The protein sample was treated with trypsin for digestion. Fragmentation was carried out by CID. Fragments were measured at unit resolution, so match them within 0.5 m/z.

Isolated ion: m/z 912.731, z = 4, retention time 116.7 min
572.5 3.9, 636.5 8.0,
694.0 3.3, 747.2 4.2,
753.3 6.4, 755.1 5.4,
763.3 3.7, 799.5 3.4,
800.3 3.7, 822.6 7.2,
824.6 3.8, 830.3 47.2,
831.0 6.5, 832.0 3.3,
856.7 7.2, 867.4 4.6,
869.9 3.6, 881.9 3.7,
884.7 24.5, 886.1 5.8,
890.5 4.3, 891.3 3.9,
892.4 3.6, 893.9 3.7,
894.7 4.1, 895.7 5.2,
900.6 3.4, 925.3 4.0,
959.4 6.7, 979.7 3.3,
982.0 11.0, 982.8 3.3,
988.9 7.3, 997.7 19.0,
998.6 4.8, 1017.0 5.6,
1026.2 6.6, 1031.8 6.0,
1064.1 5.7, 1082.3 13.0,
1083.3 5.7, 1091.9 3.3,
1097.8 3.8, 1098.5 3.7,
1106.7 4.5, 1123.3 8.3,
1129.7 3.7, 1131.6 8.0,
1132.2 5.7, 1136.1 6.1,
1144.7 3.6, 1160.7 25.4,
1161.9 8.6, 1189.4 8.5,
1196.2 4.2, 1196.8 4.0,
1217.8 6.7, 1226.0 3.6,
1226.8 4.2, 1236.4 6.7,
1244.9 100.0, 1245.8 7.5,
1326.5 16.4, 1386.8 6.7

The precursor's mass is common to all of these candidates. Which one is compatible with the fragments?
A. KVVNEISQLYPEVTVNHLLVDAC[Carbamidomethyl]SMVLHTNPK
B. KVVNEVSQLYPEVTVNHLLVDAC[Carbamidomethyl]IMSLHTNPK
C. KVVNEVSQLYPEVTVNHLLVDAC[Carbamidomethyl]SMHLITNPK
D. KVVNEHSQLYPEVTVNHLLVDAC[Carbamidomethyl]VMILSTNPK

Candidate C.

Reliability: secure
Peak labels: 572.5: y5; 822.6: y7; 925.3: y16^2+; 982.0: y17^2+; 1031.8: y18^2+; 1244.9: y22^2+; 830.3: y22^3+; 1326.5: y23^2+; 997.7: b9; 1160.7: b10; 900.6: b16^2+; 1189.4: b21^2+; 979.7: b9-H2O; 884.7: b8 or y23^3+; 1082.3: y19^2+ or b19^2+; 1131.6: y20^2+ or b20^2+; 998.6: b9 isotope; 1161.9: b10 isotope